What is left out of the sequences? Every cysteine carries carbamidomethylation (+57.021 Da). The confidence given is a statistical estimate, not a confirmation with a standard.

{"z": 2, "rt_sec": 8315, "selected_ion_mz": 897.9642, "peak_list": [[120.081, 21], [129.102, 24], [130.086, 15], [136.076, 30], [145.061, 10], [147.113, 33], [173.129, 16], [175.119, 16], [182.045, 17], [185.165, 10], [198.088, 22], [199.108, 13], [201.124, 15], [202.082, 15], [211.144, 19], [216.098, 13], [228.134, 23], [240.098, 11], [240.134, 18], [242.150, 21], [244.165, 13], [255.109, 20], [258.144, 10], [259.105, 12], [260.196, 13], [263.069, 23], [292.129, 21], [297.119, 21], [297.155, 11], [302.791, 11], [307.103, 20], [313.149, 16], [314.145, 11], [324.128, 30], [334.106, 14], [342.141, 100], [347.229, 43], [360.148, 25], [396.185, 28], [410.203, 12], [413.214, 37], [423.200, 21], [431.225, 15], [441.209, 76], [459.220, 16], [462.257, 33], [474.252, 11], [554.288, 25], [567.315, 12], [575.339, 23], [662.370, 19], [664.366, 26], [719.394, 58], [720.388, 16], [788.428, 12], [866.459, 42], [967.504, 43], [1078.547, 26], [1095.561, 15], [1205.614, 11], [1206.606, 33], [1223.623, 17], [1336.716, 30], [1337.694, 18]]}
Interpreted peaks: 147.11 = y1 +K | 260.20 = y2 +L | 347.23 = y3 +S | 462.26 = y4 +D | 575.34 = y5 +L | 662.37 = y6 +S | 719.39 = y7 +G | 866.46 = y8 +F | 967.50 = y9 +T | 1095.56 = y10 +Q | 1223.62 = y11 +Q | 1336.72 = y12 +L | 145.06 = b2 +SG | 202.08 = b3 +G | 259.11 = b4 +G | 360.15 = b5 +T | 459.22 = b6 +V | 129.10 = y1-H2O | 130.09 = y1-NH3 | 1078.55 = y10-NH3 | 1205.61 = y11-H2O | 1206.61 = y11-NH3 | 788.43 = y15-H2O^2 | 342.14 = b5-H2O | 441.21 = b6-H2O | 554.29 = b7-H2O | 431.23 = a6 | 173.13 = int(TV-CO) | 198.09 = int(GGT-H2O) | 201.12 = int(TV) | 216.10 = int(GGT) | 240.13 = int(GTV-H2O) | 242.15 = int(LQ) | 258.14 = int(GTV) | 292.13 = int(FGS) | 120.08 = immonium F
Possible identities:
1. SGGGTVLQQTFGSLDSLK (0.99)
PTMs: none
Bond coverage: 16 of 17
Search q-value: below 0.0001
Protein match: Lipoprotein (PMI3692, B4EXP2)
Location: 392-409
Protein's organism: Proteus mirabilis
Order not fixed by the main ion series: S1-G2

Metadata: Species listed for the study: Candida albicans and Proteus mirabilis HI4320. Conditions of this sample: strain: HI4320; medium: KBM cell culture medium; treatment: none (unconditioned medium); time: 5 h. Digestion was done with trypsin. Run on Q Exactive HF.